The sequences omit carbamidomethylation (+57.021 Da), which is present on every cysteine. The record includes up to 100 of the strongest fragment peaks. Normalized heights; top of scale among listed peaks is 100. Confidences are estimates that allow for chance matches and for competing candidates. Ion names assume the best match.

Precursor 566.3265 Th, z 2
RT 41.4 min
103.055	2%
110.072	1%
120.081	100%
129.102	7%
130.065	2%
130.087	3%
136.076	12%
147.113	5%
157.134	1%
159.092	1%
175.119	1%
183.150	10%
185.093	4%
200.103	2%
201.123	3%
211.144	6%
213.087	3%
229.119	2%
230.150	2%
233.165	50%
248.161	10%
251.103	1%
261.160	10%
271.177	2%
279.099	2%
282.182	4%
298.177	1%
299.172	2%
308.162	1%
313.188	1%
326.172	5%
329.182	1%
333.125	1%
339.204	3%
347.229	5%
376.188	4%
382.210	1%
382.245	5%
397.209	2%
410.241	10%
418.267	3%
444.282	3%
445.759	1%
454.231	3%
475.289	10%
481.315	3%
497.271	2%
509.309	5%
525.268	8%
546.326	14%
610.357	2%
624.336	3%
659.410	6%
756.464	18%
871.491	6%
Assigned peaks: 147.113 (y(1) +K), 248.161 (y(2) +T), 347.229 (y(3) +V), 418.267 (y(4) +A), 475.289 (y(5) +G), 546.326 (y(6) +A), 659.410 (y(7) +L), 756.464 (y(8) +P), 871.491 (y(9) +D), 261.160 (b(2) +FL), 376.188 (b(3) +D), 129.102 (y(1)-18), 130.087 (y(1)-17), 230.150 (y(2)-18), 233.165 (a(2)), 183.150 (int. PL-28), 185.093 (int. DP-28), 200.103 (int. AGA), 201.123 (int. VT), 211.144 (int. PL), 213.087 (int. DP), 229.119 (int. LD), 282.182 (int. PLA), 299.172 (int. AGAV), 313.188 (int. LAGA), 326.172 (int. LDP), 329.182 (int. GAVT), 339.204 (int. PLAG), 397.209 (int. DPLA), 410.241 (int. PLAGA), 509.309 (int. PLAGAV), 120.081 (immonium F)
Best match: FLDPLAGAVTK - almost certain, 99%
Theoretical neutral mass: 1130.6336 Da | Cleavages seen: 9 of 10

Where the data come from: Species of origin: Homo sapiens. Fragmentation by HCD.